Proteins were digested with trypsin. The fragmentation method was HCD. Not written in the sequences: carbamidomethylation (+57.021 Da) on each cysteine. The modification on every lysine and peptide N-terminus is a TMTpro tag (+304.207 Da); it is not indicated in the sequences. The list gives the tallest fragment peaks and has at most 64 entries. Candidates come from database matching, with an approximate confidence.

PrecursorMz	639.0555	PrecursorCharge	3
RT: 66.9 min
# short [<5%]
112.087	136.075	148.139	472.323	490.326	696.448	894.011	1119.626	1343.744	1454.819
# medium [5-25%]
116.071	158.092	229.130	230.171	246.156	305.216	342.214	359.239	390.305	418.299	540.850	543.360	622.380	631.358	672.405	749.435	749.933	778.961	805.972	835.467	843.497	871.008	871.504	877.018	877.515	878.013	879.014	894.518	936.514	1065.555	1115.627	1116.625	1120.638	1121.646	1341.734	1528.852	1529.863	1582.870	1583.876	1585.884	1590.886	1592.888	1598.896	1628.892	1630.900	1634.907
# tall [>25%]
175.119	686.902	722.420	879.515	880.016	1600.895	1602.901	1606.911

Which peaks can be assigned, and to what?
  112.087 imm R-NH3
  136.075 imm Y
  158.092 y1-NH3
  175.119 y1
  229.130 y2-NH3
  246.156 y2
  305.216 cleaved tag
  342.214 y3-NH3
  359.239 y3
  390.305 a1
  418.299 b1
  472.323 y4
  490.326 b3++
  540.850 b4++
  543.360 y5
  622.380 b5++
  672.405 y6
  686.902 b6++
  722.420 b7++
  749.435 y10++
  749.933 y10++ isotope
  778.961 b8++
  835.467 y7
  936.514 y8
  1065.555 y9

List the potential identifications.
1. LKETYEALLAR [0.99]

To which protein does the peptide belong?
Structural maintenance of chromosomes protein 2 (SMC2, O95347), residues 492 to 502.

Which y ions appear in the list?
y1, y2, y3, y4, y5, y6, y7, y8, y9 and y10.

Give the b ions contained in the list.
b1, b3, b4, b5, b6, b7 and b8.

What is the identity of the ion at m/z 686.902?
m/z 686.902 represents b6++, namely the first 6 residues (LKETYE), charge 2+.